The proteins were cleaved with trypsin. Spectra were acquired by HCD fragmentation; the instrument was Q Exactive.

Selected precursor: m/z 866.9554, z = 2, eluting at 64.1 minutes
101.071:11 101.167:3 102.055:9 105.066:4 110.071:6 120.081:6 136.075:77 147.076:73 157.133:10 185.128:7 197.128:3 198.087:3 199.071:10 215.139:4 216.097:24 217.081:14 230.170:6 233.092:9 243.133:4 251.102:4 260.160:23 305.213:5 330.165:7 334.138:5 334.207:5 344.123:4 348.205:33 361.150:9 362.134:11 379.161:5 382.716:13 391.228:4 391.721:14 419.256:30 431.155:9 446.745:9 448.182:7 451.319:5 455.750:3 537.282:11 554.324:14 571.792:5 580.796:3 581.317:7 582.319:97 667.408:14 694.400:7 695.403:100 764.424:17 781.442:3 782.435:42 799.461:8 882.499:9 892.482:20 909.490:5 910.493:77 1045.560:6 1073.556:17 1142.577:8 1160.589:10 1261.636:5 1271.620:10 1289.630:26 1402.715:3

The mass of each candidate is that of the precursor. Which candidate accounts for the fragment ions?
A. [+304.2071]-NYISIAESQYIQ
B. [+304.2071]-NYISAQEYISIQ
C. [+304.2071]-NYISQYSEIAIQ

C = [+304.2071]-NYISQYSEIAIQ. Matched b and y ion counts: 6 for A, 6 for B and 11 for C.

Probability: 99%
Annotation:
mz,ion
147.08,y1
260.16,y2
419.26,b1
582.32,b2
695.40,b3
782.44,b4
910.49,b5
1073.56,b6
1160.59,b7
1289.63,b8
1402.72,b9
243.13,y2-NH3
764.42,b4-H2O
892.48,b5-H2O
1142.58,b7-H2O
1271.62,b8-H2O
554.32,a2
667.41,a3
882.50,a5
1045.56,a6
1261.64,a8
157.13,int. IA-CO
185.13,int. IA
198.09,int. SQ-H2O
199.07,int. SE-H2O
216.10,int. SQ
217.08,int. SE
233.09,int. YS-H2O
251.10,int. YS
330.17,int. SEI
361.15,int. SQY-H2O
379.16,int. SQY
101.07,immonium Q
102.06,immonium E
136.08,immonium Y
305.21,intact tag